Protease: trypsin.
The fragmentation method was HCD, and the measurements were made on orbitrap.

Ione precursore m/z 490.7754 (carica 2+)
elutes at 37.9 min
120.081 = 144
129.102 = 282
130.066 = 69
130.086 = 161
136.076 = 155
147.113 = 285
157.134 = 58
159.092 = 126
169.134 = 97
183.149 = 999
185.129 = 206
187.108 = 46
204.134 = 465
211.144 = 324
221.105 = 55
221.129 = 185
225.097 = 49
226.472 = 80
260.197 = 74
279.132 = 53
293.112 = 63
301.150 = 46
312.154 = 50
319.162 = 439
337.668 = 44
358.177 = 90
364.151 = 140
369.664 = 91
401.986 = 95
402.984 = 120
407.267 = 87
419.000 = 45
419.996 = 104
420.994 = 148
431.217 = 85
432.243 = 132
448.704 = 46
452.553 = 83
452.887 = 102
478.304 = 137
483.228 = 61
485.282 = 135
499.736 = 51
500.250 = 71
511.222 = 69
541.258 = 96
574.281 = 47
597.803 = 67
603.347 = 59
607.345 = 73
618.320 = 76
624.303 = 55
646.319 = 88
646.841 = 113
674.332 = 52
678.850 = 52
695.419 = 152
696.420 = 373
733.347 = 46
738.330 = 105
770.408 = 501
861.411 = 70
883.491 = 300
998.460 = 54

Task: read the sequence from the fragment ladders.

Precursor m/z = 490.7754, charge = 2+, neutral mass = 979.536 Da.

y series from the C-terminal end, starting value H2O + H+ (19.018):
y1 147.113: +128.095 = K
y2 260.197: +113.084 = L/I
y3 407.267: +147.070 = F
y4 478.304: +71.037 = A
y5 607.345: +129.041 = E
y6 770.408: +163.063 = Y
y7 883.491: +113.083 = L/I
Last y ion to MH+: 97.05 = P

The peptide comes out as PLYEAFIK, calculated mass 979.538 Da. Caveat: nothing in these steps tells L from I.

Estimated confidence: very strong, 99%
What each peak is:
mz,ion
120.081,Imm-F
129.102,y1-H2O
130.086,y1-NH3
136.076,Imm-Y
147.113,y1
183.149,a2
211.144,b2
260.197,y2
364.151,int(YEA)
407.267,y3
478.304,y4
511.222,int(YEAF)
607.345,y5
770.408,y6
883.491,y7